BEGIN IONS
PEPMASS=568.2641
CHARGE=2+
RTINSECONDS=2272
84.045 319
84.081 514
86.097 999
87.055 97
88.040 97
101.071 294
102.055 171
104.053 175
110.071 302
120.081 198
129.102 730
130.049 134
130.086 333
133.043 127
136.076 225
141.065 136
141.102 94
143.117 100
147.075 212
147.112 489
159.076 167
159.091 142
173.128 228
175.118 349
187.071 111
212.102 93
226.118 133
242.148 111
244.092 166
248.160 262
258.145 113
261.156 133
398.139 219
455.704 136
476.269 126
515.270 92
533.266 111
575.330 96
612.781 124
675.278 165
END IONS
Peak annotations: 147.112 (y1+ +K), 675.278 (b5+), 129.102 (y1-H2O+), 130.086 (y1-NH3+), 258.145 (y2-NH3+), 102.055 (a1+), 84.045 (imm(E-H2O)), 84.081 (imm(K-NH3)), 101.071 (imm(Q)), 104.053 (imm(M)), 159.091 (imm(W))
Match: EREEMWQK [high, 90%]
Mods: none; Precursor mass error: +0.8 ppm; Explained intensity: 39%; Cleavages seen: 2 of 7; From protein: Serine/threonine-protein phosphatase 2A 56 kDa regulatory subunit (Ppp2r5d, Q7TNL5); Residues: 494-501; Organism: Mus musculus; Residues whose order the peaks leave open: E1-M5, W6-Q7

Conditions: Organism: Mus musculus. Sample conditions: genotype: wild type. The peptides result from digestion with trypsin. Fragmentation: HCD; instrument: Q Exactive Plus.